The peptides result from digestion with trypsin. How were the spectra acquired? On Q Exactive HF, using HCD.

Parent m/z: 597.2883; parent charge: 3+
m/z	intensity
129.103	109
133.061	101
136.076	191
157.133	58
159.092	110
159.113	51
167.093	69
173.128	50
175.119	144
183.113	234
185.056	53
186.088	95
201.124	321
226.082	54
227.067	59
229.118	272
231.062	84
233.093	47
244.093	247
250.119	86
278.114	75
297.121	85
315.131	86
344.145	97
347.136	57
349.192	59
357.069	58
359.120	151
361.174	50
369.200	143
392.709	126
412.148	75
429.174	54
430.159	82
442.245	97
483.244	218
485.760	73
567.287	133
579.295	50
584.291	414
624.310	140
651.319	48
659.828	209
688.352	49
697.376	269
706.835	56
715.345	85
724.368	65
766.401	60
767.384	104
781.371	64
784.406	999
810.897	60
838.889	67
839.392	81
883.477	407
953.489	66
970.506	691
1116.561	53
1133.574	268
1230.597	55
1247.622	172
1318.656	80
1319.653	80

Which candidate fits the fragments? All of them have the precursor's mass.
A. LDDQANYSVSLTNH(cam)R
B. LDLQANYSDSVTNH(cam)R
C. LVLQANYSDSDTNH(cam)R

Result: A, LDDQANYSVSLTNH(cam)R. Count the b and y ions that match: 22 for A, 7 for B and 5 for C.

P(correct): 0.90
Fragment matches: imm. Y = 136.076, y1 = 175.119, internal AN = 186.088, a2 = 201.124, b2 = 229.118, internal DD = 231.062, internal DQ = 244.093, internal NY-28 = 250.119, internal NY = 278.114, internal DQA = 315.131, b3 = 344.145, y5^2 = 349.192, internal DDQ = 359.120, y2 = 369.200, y6^2 = 392.709, internal DQAN = 429.174, internal DDQA = 430.159, y7^2 = 442.245, y3 = 483.244, y8^2 = 485.760, y9^2 = 567.287, y4 = 584.291, y10^2 = 624.310, y11-17^2 = 651.319, y11^2 = 659.828, y5 = 697.376, y12-17^2 = 715.345, y6-18 = 766.401, y6-17 = 767.384, y13^2 = 781.371, y6 = 784.406, y14^2 = 838.889, y14^2+i = 839.392, y7 = 883.477, y8-17 = 953.489, y8 = 970.506, y9-17 = 1116.561, y9 = 1133.574, y10-17 = 1230.597, y10 = 1247.622, y11 = 1318.656, y11+i = 1319.653